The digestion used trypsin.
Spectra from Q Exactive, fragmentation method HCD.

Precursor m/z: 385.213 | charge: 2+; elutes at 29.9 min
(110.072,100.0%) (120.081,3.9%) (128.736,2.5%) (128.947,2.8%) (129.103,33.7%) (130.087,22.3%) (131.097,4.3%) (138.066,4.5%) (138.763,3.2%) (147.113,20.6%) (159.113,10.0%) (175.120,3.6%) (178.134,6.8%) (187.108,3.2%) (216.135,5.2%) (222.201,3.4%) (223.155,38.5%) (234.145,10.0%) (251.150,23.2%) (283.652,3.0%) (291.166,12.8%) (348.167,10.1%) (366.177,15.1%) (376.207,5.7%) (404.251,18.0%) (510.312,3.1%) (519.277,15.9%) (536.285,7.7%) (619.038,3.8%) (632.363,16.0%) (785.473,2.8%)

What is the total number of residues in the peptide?
7 residues.

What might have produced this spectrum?
HIDLGSK
Confidence: confident, 99%
Other candidates: none close

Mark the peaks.
imm(H) at 110.072, y1-H2O at 129.103, y1-NH3 at 130.087, y1 at 147.113, y2-H2O at 216.135, a2 at 223.155, y2 at 234.145, b2 at 251.150, y3 at 291.166, b3-H2O at 348.167, b3 at 366.177, p-H2O²⁺ at 376.207, y4 at 404.251, y5 at 519.277, b5 at 536.285, y6 at 632.363

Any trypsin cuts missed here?
Missed sites: 0.

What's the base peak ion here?
The ion imm(H) gives the peak at m/z 110.072; it corresponds to the immonium ion of histidine.

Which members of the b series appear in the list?
b2, b3 and b5.

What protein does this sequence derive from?
transketolase (LOC112282252, A0A2K1KHY8), residues 384 to 390.